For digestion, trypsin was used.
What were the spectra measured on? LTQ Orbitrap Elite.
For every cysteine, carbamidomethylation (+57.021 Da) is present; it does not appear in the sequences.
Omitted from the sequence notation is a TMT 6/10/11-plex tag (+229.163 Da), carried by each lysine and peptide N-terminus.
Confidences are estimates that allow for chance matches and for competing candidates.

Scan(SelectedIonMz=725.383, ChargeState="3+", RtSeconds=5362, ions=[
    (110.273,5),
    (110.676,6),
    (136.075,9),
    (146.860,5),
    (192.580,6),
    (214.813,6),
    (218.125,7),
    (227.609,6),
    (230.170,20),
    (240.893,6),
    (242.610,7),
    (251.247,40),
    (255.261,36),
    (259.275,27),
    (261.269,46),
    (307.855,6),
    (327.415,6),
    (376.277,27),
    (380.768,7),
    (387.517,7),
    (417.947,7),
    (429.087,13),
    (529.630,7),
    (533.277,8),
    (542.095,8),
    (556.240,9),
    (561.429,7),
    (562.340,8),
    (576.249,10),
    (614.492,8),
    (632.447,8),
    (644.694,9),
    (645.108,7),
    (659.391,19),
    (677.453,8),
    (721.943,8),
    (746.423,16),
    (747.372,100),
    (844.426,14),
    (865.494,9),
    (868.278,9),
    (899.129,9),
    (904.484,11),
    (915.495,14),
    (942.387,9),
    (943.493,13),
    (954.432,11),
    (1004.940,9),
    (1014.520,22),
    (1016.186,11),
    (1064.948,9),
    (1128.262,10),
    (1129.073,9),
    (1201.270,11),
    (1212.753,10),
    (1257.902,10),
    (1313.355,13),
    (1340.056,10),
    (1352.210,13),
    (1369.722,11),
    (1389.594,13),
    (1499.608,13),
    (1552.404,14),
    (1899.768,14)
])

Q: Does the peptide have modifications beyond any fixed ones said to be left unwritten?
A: The answer is no.

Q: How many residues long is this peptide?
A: 17 amino acid residues.

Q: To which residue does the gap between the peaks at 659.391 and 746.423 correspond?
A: The interval measures 87.032 and matches serine (S), residue mass 87.032.

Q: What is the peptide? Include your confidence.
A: ESSVDPVAQQSASPADK
Probability: 99%

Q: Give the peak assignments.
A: 376.277 y1 | 562.340 y3 | 659.391 y4 | 746.423 y5 | 904.484 y7 | 533.277 b3 | 747.372 b5 | 844.426 b6 | 943.493 b7 | 1014.520 b8 | 915.495 a7 | 230.170 whole tag

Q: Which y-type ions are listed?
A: y1, y3, y4, y5 and y7.

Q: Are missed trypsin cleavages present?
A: No missed cleavages.

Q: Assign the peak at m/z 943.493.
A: The peak at m/z 943.493 comes from b7, that is, the first 7 residues (ESSVDPV), charge 1+.